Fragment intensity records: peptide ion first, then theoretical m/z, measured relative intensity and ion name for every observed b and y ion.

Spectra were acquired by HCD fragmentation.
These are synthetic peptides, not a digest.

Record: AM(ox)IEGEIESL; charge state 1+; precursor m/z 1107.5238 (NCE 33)
132.102 | 41 (y1+) / 219.080 | 999 (b2+) / 219.134 | 55 (y2+)
332.164 | 461 (b3+) / 461.206 | 225 (b4+) / 518.228 | 158 (b5+)
647.271 | 394 (b6+) / 760.355 | 58 (b7+)

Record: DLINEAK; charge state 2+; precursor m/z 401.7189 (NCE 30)
147.113 | 97 (y1+) / 218.150 | 310 (y2+) / 229.118 | 237 (b2+)
287.663 | 14 (y5++) / 347.193 | 118 (y3+) / 461.235 | 545 (y4+)
574.320 | 999 (y5+) / 585.288 | 7 (b5+) / 687.404 | 17 (y6+)

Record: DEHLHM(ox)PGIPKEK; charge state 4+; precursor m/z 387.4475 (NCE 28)
147.113 | 123 (y1+) / 245.077 | 46 (b2+) / 251.155 | 609 (y4++)
256.825 | 33 (y7+++) / 260.443 | 12 (b6+++) / 276.155 | 183 (y2+)
311.801 | 13 (b8+++) / 316.643 | 280 (b5++) / 351.523 | 16 (y9+++)
382.136 | 153 (b3+) / 384.734 | 548 (y7++) / 389.218 | 57 (y10+++)
390.161 | 456 (b6++) / 404.250 | 204 (y3+) / 434.904 | 141 (y11+++)
438.687 | 31 (b7++) / 458.252 | 66 (y8++) / 467.198 | 717 (b8++)
477.919 | 15 (y12+++) / 495.220 | 88 (b4+) / 501.303 | 999 (y4+)
523.740 | 65 (b9++) / 526.781 | 12 (y9++) / 614.387 | 35 (y5+)
632.279 | 211 (b5+) / 671.409 | 120 (y6+) / 768.461 | 122 (y7+)
779.314 | 124 (b6+) / 933.388 | 36 (b8+) / 1046.472 | 10 (b9+)